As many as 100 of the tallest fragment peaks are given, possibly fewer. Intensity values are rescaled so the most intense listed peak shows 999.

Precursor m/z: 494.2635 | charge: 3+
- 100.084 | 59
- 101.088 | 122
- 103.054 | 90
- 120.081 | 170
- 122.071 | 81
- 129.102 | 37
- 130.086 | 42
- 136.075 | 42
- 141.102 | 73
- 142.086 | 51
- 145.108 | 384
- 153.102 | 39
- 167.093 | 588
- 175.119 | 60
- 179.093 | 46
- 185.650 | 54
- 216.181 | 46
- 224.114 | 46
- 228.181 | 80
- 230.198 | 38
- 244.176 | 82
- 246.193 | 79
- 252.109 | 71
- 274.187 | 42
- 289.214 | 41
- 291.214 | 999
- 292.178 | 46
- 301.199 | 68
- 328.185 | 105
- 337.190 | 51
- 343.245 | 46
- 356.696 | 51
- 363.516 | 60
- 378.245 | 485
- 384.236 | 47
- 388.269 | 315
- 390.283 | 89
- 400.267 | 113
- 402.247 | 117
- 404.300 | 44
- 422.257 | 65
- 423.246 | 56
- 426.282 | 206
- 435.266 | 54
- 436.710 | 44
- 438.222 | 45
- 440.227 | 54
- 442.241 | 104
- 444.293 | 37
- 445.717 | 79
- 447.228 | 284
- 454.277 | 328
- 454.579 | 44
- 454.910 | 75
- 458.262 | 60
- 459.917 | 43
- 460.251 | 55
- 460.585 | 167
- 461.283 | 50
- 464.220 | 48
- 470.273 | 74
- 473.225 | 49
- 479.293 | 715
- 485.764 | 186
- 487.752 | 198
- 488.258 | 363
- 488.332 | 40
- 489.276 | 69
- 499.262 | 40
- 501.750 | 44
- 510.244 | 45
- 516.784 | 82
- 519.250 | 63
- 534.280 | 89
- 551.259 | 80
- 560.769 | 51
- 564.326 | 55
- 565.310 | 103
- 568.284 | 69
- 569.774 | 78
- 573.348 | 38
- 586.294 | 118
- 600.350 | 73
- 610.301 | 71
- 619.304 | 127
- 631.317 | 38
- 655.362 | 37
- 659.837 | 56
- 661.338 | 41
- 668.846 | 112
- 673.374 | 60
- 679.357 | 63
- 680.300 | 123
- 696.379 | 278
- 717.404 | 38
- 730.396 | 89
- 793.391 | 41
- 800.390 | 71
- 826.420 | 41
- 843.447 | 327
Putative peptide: [iTRAQ4plex]-VVTFC[Carbamidomethyl]GH[Carbamidomethyl]TSK[iTRAQ4plex] 90%
Mods: an iTRAQ 4-plex tag on the N-terminus, carbamidomethylation on C5, carbamidomethylation on H7 and an iTRAQ 4-plex tag on K10 | Calculated mass: 1479.7748 Da | Mass error: -4.1 ppm | Matched intensity: 41% | Cleavages seen: 9 of 9 | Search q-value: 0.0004 | Source protein: Complement C1q subcomponent subunit C (C1QC, P02747) | Protein positions: 189-198 | Organism: Homo sapiens | Precursor neutral mass: 1479.769 Da
Explained peaks:
mz,ion
291.214,y1
378.245,y2
479.293,y3
673.374,y4
337.190,y4 2+
730.396,y5
445.717,y6 2+
519.250,y7 2+
569.774,y8 2+
619.304,y9 2+
244.176,b1
343.245,b2
444.293,b3
501.750,b7 2+
274.187,y1-NH3
461.283,y3-H2O
655.362,y4-H2O
328.185,y4-H2O 2+
356.696,y5-H2O 2+
436.710,y6-H2O 2+
510.244,y7-H2O 2+
560.769,y8-H2O 2+
610.301,y9-H2O 2+
426.282,b3-H2O
573.348,b4-H2O
216.181,a1
488.258,prec-H2O 3+
120.081,F immonium
145.108,tag ion

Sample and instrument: The sample was taken from Homo sapiens. Recorded for this sample: material: brain vessel tissue; groups in itraq mix: control and three intracranial aneurysm subgroups (pooled). The proteins underwent trypsin digestion. Fragmentation was carried out by HCD, with LTQ Orbitrap as the instrument.